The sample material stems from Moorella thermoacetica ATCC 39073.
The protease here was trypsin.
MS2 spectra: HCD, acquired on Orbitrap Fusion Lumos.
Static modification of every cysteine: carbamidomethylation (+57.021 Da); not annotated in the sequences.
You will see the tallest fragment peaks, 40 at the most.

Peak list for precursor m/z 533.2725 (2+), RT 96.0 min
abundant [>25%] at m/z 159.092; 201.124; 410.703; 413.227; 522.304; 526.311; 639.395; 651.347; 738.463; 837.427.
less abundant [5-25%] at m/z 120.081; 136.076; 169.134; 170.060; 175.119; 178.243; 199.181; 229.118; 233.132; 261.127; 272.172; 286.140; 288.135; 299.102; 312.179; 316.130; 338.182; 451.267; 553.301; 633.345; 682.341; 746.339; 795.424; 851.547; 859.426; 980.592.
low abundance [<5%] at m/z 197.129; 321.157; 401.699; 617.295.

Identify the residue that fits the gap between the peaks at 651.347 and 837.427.
Spacing 186.080 -> tryptophan (W), residue mass 186.079.

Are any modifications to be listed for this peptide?
No, none to report.

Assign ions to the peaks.
175.119: y1, 338.182: y2, 451.267: y3, 522.304: y4, 651.347: y5, 837.427: y6, 229.118: b2, 321.157: y2-NH3, 410.703: y6-NH3++, 201.124: a2, 288.135: internal-WE-CO, 316.130: internal-WE, 136.076: immonium Y, 159.092: immonium W

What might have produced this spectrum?
* DIWEALYR: 99%
Probably mixed in: M[Oxidation]LGDLAELVLITHR (3+), giving 261.127: b2, 312.179: y2, 413.227: y3, 526.311: y4, 617.295: b6, 639.395: y5, 738.463: y6, 746.339: b7, 851.547: y7, 859.426: b8, 980.592: y8